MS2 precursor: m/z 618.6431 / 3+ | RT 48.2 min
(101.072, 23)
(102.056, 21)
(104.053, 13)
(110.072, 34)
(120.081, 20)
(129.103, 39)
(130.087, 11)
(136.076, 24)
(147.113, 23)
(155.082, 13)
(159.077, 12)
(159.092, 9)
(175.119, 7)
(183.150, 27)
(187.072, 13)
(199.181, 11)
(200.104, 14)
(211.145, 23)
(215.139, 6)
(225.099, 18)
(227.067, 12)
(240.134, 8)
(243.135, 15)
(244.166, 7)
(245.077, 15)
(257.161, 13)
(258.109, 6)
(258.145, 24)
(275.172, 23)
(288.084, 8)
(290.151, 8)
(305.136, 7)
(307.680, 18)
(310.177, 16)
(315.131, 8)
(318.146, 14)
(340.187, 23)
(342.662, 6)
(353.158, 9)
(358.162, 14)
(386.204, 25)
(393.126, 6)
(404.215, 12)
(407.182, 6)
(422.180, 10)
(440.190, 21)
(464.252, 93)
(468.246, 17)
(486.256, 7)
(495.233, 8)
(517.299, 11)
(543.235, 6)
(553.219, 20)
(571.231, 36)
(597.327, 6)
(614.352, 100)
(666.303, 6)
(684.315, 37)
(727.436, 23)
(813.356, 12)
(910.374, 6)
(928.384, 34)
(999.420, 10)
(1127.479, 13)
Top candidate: HSQSMLEDAQLPLEQK
Probability: 0.99
Modifications: none
Monoisotopic mass: 1852.8989 Da
Precursor mass error: +4.6 ppm
Matched intensity: 77%
Bond coverage: 14 of 15
Matched peaks: y1 = 147.113, y2 = 275.172, y3 = 404.215, y4 = 517.299, y5 = 614.352, y5 2+ = 307.680, y6 = 727.436, b2 = 225.099, b3 = 353.158, b4 = 440.190, b5 = 571.231, b6 = 684.315, b6 2+ = 342.662, b7 = 813.356, b7 2+ = 407.182, b8 = 928.384, b9 = 999.420, b10 = 1127.479, y1-H2O = 129.103, y1-NH3 = 130.087, y2-H2O = 257.161, y2-NH3 = 258.145, y3-H2O = 386.204, y5-NH3 = 597.327, b4-H2O = 422.180, b5-H2O = 553.219, b6-H2O = 666.303, b8-H2O = 910.374, a5 = 543.235, internal DA-CO = 159.077, internal LP-CO = 183.150, internal DA = 187.072, internal AQ = 200.104, internal LP = 211.145, internal LE-CO = 215.139, internal ED-H2O = 227.067, internal LE = 243.135, internal ED = 245.077, internal EQ = 258.109, internal DAQ = 315.131, internal PLE = 340.187, internal LED = 358.162, internal PLEQ = 468.246, immonium Q = 101.072, immonium E = 102.056, immonium M = 104.053, immonium H = 110.072

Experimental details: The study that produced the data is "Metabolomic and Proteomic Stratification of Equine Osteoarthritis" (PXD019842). Taxonomy: Equus caballus. Experimental condition: material: synovial fluid; extract: ProteoMiner depleted. Digested with trypsin. These spectra were measured on Q Exactive.